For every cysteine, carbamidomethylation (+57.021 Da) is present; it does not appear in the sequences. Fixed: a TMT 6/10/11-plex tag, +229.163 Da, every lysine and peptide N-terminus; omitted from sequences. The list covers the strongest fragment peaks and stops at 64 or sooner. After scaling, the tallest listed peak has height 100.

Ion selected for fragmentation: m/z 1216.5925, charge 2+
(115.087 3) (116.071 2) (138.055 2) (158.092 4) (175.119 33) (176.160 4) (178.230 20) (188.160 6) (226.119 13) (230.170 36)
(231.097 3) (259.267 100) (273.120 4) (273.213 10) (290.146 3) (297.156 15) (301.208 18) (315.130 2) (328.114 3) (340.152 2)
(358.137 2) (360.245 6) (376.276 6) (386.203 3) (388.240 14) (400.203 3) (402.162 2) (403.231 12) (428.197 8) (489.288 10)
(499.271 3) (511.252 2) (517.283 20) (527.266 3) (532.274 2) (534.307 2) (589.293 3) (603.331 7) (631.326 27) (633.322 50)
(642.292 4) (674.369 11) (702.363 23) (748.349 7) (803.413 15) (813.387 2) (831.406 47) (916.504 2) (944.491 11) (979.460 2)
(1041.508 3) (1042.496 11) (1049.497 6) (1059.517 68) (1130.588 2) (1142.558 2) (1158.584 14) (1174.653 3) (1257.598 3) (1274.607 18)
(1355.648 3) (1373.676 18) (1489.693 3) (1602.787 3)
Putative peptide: ASENAEIDVPQAMVDTELDR
Reliability: 99%
Mods: only the fixed ones | Calculated monoisotopic mass: 2431.1740 Da | Precursor error: -1.4 ppm | Matched intensity: 76% | Cleavages seen: 16 of 19 | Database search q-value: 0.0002 | Organism: Bacillus subtilis | Measured neutral mass: 2431.170 Da | Order taken from the database: P10-Q11, A12-V14
Peak identities:
b8	1059.517
y5	633.322
b6	831.406
cleaved tag	230.170
y1	175.119
b4	631.326
b5	702.363
b3	517.283
y12	1373.676
b1	301.208
y11	1274.607
internal PQA	297.156
a6	803.413
b2	388.240
b9	1158.584
internal PQ	226.119
y3	403.231
b7	944.491
a5	674.369
b8-17	1042.496
a1	273.213
a3	489.288
internal PQAM	428.197
a4	603.331
y6	748.349
a2	360.245
y9	1049.497
y2-17	273.120
y1-17	158.092
internal PQAMVD	642.292
internal TE	231.097
internal PQAMV	527.266
y2	290.146
y3-17	386.203
b3-18	499.271
b8-18	1041.508
y4	532.274
internal SENA	402.162
internal ENA	315.130
a9	1130.588

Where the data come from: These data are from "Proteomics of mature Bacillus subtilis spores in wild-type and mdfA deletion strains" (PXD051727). The sample derives from Bacillus subtilis PY79. Recorded for this sample: strain: PY79; material: mature spores; extract: high pH reversed-phase peptide fraction; fraction: 1. Proteolytic enzyme: trypsin. The instrument in this experiment was Orbitrap Fusion.